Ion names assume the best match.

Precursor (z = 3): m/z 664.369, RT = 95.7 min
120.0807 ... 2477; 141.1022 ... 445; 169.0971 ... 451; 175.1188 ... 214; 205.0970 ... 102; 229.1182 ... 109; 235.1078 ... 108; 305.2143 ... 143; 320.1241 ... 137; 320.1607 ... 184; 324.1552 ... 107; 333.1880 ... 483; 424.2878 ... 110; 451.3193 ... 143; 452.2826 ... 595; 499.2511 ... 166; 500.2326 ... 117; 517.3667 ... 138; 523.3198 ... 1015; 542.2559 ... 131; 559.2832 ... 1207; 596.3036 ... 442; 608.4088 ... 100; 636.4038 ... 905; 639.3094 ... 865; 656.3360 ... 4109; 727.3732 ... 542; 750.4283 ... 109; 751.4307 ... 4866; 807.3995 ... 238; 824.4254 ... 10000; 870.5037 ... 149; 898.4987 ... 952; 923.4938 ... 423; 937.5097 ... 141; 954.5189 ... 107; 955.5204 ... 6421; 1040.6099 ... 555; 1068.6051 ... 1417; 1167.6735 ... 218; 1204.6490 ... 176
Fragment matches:
175.1188  y(1)
333.1880  y(3)
559.2832  y(5)
656.3360  y(6)
727.3732  y(7)
824.4254  y(8)
923.4938  y(9)
452.2826  b(1)
523.3198  b(2)
636.4038  b(3)
751.4307  b(4)
898.4987  b(5)
955.5204  b(6)
1068.6051  b(7)
1167.6735  b(8)
542.2559  y(5)-17
639.3094  y(6)-17
320.1607  y(6)-17(2+)
807.3995  y(8)-17
937.5097  b(6)-18
424.2878  a(1)
608.4088  a(3)
870.5037  a(5)
1040.6099  a(7)
141.1022  internal PA-28
169.0971  internal PA
205.0970  internal FG
229.1182  internal LD
320.1241  internal DFG
324.1552  internal PPE
120.0807  F immonium
305.2143  tag ion
Rank 1: (tmtpro)-FALDFGLVPAPPEGTR
Conf.: 99%
Close rivals: none
Molecular formula: C87[13C]7H144N20[15N]2O25
Calculated monoisotopic mass: 1990.0849 Da
Bonds covered: 13 of 15
From protein: trans-L-3-hydroxyproline dehydratase (L3hypdh, A6HC29)
Taxon: Rattus norvegicus
Observed mass: 1990.085 Da

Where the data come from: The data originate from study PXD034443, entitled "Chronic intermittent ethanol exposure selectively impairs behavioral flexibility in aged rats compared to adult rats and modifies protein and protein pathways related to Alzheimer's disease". Sample species: Rattus norvegicus. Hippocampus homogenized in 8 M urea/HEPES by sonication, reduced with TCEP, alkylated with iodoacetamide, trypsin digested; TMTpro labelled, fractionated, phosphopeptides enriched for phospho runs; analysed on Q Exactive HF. Proteolysis was carried out with trypsin. Run on Q Exactive HF.